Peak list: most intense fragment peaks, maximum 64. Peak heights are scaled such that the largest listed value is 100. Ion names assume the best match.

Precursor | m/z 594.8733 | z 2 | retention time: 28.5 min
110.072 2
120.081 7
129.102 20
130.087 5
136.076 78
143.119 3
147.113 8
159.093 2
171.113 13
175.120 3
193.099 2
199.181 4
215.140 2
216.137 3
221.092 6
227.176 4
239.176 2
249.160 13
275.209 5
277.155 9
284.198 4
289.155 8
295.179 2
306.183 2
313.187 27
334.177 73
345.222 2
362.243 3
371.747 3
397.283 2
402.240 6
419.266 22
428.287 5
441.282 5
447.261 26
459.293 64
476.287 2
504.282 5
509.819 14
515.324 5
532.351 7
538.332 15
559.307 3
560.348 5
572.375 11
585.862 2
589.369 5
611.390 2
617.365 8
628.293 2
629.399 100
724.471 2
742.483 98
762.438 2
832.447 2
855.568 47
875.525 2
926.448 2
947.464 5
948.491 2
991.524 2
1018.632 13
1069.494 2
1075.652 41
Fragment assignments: y1 +K (147.113), y2 +K (275.209), y3 +S (362.243), y4 +P (459.293), y5 +L (572.375), y6 +G (629.399), y7 +L (742.483), y7^2 (371.747), y8 +L (855.568), y8^2 (428.287), y9 +Y (1018.632), y9^2 (509.819), y10 +G (1075.652), y10^2 (538.332), b2 +IG (171.113), b3 +Y (334.177), b4 +L (447.261), b5 +L (560.348), b6 +G (617.365), y1-H2O (129.102), y1-NH3 (130.087), y4-H2O (441.282), y6-H2O (611.390), y7-H2O (724.471), a2 (143.119), a3 (306.183), a4 (419.266), a5 (532.351), a6 (589.369), precursor-H2O^2 (585.862), GY-CO internal (193.099), LL-CO internal (199.181), SK internal (216.137), GY internal (221.092), LL internal (227.176), YL-CO internal (249.160), YL internal (277.155), LLG internal (284.198), PSK-H2O internal (295.179), PSK internal (313.187), LLGL internal (397.283), immonium Y (136.076)
Proposed peptides:
- IGYLLGLPSKK - 99%
PTMs: none
Calculated mass: 1187.7278 Da
Error: +3.6 ppm
Backbone bonds with an ion: 10 of 10
Taxon: Cellulophaga lytica

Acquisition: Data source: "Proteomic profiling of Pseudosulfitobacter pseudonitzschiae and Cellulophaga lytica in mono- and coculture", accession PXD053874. The study covers Cellulophaga lytica and Pseudosulfitobacter pseudonitzschiae. Experimental condition: material: cells from agar colonies; medium: RMAR agar (1.2% agar). The enzyme used for digestion was trypsin. Which instrument and fragmentation? Orbitrap Exploris 480 and HCD.